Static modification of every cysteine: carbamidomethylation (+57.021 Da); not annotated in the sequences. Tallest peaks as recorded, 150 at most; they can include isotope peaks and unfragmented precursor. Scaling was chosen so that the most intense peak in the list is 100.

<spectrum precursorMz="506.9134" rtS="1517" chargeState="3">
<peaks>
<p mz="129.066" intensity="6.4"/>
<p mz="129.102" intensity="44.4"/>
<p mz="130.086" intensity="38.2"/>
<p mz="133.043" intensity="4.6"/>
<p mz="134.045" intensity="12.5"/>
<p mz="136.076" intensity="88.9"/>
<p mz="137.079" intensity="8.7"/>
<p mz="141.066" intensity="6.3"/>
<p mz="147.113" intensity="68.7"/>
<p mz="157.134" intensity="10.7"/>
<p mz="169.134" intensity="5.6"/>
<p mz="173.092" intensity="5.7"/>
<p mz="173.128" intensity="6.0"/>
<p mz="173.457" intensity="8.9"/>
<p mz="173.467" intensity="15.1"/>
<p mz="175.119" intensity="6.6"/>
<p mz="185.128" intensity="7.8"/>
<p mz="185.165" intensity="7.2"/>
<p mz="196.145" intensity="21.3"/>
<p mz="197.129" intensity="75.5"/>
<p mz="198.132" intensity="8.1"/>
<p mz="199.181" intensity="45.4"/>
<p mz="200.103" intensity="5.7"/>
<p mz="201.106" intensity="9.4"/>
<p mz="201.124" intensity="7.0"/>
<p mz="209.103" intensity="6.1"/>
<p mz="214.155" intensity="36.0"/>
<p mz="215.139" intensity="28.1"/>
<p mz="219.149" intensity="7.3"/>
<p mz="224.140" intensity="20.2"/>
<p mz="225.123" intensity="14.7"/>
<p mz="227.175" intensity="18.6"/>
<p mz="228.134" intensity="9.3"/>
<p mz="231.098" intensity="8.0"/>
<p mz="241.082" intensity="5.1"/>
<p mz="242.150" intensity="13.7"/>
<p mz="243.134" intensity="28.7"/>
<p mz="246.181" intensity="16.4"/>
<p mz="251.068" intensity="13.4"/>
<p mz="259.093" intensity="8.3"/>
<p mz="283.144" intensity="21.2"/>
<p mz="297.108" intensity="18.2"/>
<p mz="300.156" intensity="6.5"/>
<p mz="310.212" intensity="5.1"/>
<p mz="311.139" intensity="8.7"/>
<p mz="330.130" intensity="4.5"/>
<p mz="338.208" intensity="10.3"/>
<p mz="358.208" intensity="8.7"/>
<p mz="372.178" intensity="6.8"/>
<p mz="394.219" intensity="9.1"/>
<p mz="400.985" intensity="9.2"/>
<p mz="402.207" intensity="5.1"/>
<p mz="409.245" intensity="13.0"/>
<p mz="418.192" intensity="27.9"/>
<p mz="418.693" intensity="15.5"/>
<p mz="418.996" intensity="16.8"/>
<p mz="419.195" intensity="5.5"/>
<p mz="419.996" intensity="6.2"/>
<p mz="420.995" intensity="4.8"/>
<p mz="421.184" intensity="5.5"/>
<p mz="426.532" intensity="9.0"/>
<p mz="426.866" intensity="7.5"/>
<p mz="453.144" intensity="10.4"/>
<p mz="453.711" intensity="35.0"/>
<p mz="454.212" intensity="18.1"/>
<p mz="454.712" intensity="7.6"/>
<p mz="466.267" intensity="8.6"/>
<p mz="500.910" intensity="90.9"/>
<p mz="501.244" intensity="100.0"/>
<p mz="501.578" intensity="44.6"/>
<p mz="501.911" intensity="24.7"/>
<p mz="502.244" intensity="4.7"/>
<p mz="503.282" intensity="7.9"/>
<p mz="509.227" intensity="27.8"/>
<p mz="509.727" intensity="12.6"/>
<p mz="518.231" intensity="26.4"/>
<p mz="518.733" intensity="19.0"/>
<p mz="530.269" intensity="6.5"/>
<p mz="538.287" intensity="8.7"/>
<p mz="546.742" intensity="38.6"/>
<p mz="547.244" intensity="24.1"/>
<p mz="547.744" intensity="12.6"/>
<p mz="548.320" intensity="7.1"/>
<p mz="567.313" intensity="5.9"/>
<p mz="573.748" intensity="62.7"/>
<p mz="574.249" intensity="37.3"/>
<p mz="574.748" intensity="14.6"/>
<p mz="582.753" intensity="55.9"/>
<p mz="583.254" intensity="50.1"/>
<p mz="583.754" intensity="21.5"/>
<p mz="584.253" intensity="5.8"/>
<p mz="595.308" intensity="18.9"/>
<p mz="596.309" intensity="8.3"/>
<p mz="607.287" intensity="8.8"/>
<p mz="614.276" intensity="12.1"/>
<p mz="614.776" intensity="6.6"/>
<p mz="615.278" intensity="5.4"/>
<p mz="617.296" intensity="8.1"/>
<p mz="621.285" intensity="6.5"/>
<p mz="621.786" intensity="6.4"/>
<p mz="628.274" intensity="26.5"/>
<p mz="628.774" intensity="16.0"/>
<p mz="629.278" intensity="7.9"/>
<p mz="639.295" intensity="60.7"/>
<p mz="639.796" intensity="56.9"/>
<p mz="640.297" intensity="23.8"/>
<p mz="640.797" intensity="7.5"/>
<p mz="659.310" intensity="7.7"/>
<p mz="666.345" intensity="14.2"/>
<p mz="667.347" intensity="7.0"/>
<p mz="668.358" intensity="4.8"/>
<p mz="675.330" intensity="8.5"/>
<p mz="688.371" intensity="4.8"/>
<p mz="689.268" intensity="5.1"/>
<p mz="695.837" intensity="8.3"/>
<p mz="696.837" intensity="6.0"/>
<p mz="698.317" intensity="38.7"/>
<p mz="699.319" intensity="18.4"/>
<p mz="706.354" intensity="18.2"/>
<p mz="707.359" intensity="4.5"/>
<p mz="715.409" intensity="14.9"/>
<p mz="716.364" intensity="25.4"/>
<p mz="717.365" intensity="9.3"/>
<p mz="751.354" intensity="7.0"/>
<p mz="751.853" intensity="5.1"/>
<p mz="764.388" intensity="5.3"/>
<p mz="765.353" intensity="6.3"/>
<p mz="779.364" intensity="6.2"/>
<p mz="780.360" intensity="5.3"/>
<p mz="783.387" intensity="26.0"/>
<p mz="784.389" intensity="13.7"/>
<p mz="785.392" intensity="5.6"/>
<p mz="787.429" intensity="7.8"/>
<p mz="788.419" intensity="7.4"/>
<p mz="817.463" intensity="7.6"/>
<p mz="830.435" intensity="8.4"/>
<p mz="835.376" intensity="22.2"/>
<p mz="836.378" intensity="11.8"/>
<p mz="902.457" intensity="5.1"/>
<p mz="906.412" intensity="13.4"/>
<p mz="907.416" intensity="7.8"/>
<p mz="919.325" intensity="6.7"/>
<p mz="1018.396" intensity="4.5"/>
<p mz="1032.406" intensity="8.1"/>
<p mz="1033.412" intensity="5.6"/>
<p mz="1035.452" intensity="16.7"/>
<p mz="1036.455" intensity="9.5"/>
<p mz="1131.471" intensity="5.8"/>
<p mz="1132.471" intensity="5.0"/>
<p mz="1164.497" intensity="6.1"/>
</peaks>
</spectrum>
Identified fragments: 129.102 y(1)-H2O, 130.086 y(1)-NH3, 133.043 imm C(cam), 136.076 imm Y, 137.079 imm Y 13C, 147.113 y(1), 199.181 LL-CO internal, 209.103 AH internal, 214.155 a(2), 215.139 LE-CO internal, 224.140 b(2)-H2O, 225.123 b(2)-NH3, 227.175 LL internal, 231.098 EE-CO internal, 241.082 EE-H2O internal, 242.150 b(2), 243.134 LE internal, 246.181 y(2), 259.093 EE internal, 330.130 EEA internal, 338.208 b(3)-NH3, 372.178 LEE internal, 402.207 b(7)-H2O^2, 409.245 y(3), 418.192 y(6)^2, 418.693 y(6)^2 13C, 419.195 y(6)^2 13C2, 426.532 y(10)^3, 426.866 y(10)^3 13C, 453.144 CEY internal, 453.711 y(7)^2, 454.212 y(7)^2 13C, 454.712 y(7)^2 13C2, 466.267 b(4)-H2O, 500.910 precursor-H2O^3, 501.244 precursor-H2O^3 13C, 501.578 precursor-H2O^3 13C2, 501.911 precursor-H2O^3 13C3, 509.227 y(8)-H2O^2, 509.727 y(8)-H2O^2 13C, 518.231 y(8)^2, 518.733 y(8)^2 13C, 538.287 y(4), 546.742 b(9)-H2O^2, 547.244 b(9)-H2O^2 13C, 547.744 b(9)-H2O^2 13C2, 573.748 y(9)-H2O^2, 574.249 y(9)-H2O^2 13C, 574.748 y(9)-H2O^2 13C2, 582.753 y(9)^2, 583.254 y(9)^2 13C, 583.754 y(9)^2 13C2, 584.253 y(9)^2 13C3, 595.308 b(5)-H2O, 596.309 b(5)-H2O 13C, 628.274 b(10)-H2O^2, 628.774 b(10)-H2O^2 13C, 629.278 b(10)-H2O^2 13C2, 639.295 y(10)^2, 639.796 y(10)^2 13C, 640.297 y(10)^2 13C2, 640.797 y(10)^2 13C3, 666.345 b(6)-H2O, 667.347 b(6)-H2O 13C, 695.837 y(11)^2, 698.317 y(5), 699.319 y(5) 13C, 835.376 y(6), 836.378 y(6) 13C, 906.412 y(7), 907.416 y(7) 13C, 1035.452 y(8), 1036.455 y(8) 13C, 1164.497 y(9)
Sequence: QLLEEAHCEYVK (very strong)
PTMs: only the fixed ones | Molecular formula: C66H103N17O22S | Precursor mass error: -0.0 ppm | Bonds covered: 11 of 11 | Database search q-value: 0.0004 | Order not shown by the fragments: none

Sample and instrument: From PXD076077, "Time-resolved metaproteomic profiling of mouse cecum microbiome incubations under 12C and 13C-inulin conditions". Protease used: trypsin. Note that the data were acquired on Orbitrap Fusion with HCD fragmentation.